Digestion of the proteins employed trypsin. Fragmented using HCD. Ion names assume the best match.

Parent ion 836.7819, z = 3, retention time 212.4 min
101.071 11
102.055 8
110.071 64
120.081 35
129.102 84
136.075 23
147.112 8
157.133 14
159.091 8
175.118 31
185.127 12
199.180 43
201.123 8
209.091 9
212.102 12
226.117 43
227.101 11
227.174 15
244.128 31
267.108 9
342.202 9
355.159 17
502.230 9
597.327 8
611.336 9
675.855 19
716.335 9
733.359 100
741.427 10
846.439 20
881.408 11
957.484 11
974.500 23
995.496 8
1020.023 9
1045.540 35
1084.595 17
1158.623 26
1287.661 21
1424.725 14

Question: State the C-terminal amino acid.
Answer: Arginine, i.e. R.

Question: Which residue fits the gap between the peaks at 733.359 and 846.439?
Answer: The two peaks differ by 113.080; this matches leucine or isoleucine (L/I), residue mass 113.084.

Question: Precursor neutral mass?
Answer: 2507.324 Da [(m/z − 1.00728) × 3].

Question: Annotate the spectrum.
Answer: 175.12 y(1) | 733.36 y(6) | 846.44 y(7) | 974.50 y(8) | 1045.54 y(9) | 1158.62 y(10) | 1287.66 y(11) | 1424.73 y(12) | 1020.02 y(17)++ | 227.17 b(2) | 342.20 b(3) | 1084.60 b(9) | 611.34 b(10)++ | 675.86 b(11)++ | 716.34 y(6)-NH3 | 957.48 y(8)-NH3 | 199.18 a(2) | 157.13 internal LA-CO | 185.13 internal LA | 209.09 internal PE-H2O | 212.10 internal PN | 227.10 internal PE | 244.13 internal DK | 267.11 internal HE | 355.16 internal PEQ | 502.23 internal PEQF | 101.07 Q immonium | 102.06 E immonium | 110.07 H immonium | 120.08 F immonium

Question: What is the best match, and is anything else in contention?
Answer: LLDKPEQFLHELAQIPNFAER
Probability correct: 99%
Competing matches: none